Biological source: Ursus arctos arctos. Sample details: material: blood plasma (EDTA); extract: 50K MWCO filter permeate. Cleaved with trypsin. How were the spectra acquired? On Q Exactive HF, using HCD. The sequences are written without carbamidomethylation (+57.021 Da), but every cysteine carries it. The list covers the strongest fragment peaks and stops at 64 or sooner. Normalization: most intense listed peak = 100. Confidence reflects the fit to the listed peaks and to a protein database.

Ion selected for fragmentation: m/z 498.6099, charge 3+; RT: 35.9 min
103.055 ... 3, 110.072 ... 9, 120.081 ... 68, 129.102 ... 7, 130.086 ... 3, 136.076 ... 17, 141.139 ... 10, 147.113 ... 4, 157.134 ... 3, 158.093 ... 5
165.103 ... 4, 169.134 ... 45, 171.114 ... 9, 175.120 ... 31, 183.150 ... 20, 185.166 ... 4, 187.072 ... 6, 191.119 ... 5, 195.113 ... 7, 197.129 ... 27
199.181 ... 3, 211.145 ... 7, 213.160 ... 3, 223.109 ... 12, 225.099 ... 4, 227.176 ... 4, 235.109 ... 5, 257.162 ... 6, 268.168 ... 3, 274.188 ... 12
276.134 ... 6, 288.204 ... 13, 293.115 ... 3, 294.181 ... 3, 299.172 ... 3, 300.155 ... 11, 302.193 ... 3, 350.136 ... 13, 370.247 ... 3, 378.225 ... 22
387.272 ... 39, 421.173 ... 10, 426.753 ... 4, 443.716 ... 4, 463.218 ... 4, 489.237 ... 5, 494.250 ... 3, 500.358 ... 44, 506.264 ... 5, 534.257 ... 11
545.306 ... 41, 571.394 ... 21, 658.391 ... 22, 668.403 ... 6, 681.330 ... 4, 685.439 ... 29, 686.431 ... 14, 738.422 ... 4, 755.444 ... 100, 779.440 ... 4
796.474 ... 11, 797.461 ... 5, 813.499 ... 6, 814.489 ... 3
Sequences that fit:
- LGEYAFQNALLVR [secure]
Modified residues: none
Elemental formula: C69H108N18O19
Explained intensity: 48%
Backbone bonds with an ion: 11 of 12
Identified fragments:
120.081: Imm-F
136.076: Imm-Y
158.093: y(1)-NH3+
171.114: b(2)+
175.120: y(1)+
185.166: int LV-CO
187.072: int GE
199.181: int LL-CO
213.160: int LV
227.176: int LL
235.109: int YA
257.162: y(2)-NH3+
274.188: y(2)+
276.134: int FQ
293.115: int EY
299.172: int NAL
300.155: b(3)+
350.136: int GEY
370.247: y(3)-NH3+
387.272: y(3)+
421.173: int GEYA
463.218: b(4)+
500.358: y(4)+
506.264: a(5)+
534.257: b(5)+
571.394: y(5)+
681.330: b(6)+
685.439: y(6)+
796.474: y(7)-NH3+
813.499: y(7)+